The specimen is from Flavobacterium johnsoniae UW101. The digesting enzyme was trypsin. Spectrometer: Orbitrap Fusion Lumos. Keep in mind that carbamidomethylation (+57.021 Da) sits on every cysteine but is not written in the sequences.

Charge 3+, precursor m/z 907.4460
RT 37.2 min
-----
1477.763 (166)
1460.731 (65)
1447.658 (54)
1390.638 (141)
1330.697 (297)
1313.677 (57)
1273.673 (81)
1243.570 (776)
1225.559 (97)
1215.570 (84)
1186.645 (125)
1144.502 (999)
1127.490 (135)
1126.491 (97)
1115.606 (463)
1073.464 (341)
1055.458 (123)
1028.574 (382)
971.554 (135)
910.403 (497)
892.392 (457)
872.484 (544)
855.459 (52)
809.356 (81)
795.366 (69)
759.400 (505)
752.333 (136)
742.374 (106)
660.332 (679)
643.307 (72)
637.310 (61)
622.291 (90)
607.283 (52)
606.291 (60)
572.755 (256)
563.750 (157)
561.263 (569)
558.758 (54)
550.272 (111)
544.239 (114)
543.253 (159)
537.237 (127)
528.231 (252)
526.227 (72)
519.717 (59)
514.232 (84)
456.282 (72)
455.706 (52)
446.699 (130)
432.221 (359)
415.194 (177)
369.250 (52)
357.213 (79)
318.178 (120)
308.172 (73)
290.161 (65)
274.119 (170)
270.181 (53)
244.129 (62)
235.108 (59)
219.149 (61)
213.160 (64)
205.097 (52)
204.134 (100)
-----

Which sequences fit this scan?
  GIHGNASDGTYAVFGSASGVLVVENNGK, 99%

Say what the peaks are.
y2 (204.134), int. FG (205.097), int. VL (213.160), int. YA (235.108), int. SGV (244.129), int. GVL (270.181), b3-18 (290.161), b3 (308.172), y3 (318.178), int. SGVL (357.213), int. GVLV (369.250), y4-17 (415.194), y4 (432.221), b10-18^2 (446.699), b10^2 (455.706), b11-18^2 (528.231), b11^2 (537.237), y5-18 (543.253), y5-17 (544.239), b6 (550.272), y5 (561.263), b12-18^2 (563.750), b12^2 (572.755), b13^2 (622.291), b7 (637.310), y6-17 (643.307), y6 (660.332), y7-17 (742.374), b8 (752.333), y7 (759.400), b9 (809.356), y8-17 (855.459), y8 (872.484), b10-18 (892.392), b10 (910.403), y9 (971.554), y10 (1028.574), b11-18 (1055.458), b11 (1073.464), y11 (1115.606), b12-18 (1126.491), b12-18+i (1127.490), b12 (1144.502), y12 (1186.645), a13 (1215.570), b13-18 (1225.559), b13 (1243.570), y13 (1273.673), y14-17 (1313.677), y14 (1330.697), b14 (1390.638), b15 (1447.658), y15-17 (1460.731), y15 (1477.763)

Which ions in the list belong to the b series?
b3, b6, b7, b8, b9, b10, b11, b12, b13, b14 and b15.

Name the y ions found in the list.
y2, y3, y4, y5, y6, y7, y8, y9, y10, y11, y12, y13, y14 and y15.

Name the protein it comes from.
Hypothetical lipoprotein (Fjoh_3290, A5FER3), residues 220 to 247.